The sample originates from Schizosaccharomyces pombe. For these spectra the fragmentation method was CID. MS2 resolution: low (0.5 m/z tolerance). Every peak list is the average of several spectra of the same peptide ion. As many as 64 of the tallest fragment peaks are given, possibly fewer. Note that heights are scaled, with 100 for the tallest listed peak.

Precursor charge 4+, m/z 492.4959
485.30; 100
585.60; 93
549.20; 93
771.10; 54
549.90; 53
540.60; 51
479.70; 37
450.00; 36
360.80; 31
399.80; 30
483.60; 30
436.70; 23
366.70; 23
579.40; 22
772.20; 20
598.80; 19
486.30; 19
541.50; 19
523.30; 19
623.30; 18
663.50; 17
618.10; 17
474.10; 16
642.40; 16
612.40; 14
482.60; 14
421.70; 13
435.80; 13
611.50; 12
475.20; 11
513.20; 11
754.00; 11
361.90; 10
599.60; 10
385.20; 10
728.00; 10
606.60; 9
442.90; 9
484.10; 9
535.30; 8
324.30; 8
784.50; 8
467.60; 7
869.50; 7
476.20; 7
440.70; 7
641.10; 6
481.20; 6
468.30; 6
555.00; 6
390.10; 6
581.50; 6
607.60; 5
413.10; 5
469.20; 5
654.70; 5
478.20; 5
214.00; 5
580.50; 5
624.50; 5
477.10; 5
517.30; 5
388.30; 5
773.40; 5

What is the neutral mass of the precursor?
1965.954 Da, which is the difference m/z − 1.00728 multiplied by 4.

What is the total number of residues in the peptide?
16 amino acid residues.

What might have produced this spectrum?
VNWLEEVQAEEEHAKR (prob. 0.99)

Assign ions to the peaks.
- 214.00: b2
- 385.20: y6^2
- 399.80: b3 or y10^3
- 485.30: y8^2
- 513.20: b4
- 523.30: y13^3
- 535.30: b9^2
- 549.20: y9^2
- 598.80: y10^2
- 623.30: y15^3 or y5-NH3
- 663.50: y11^2
- 728.00: y12^2
- 771.10: b6
- 772.20: b6+i
- 784.50: y13^2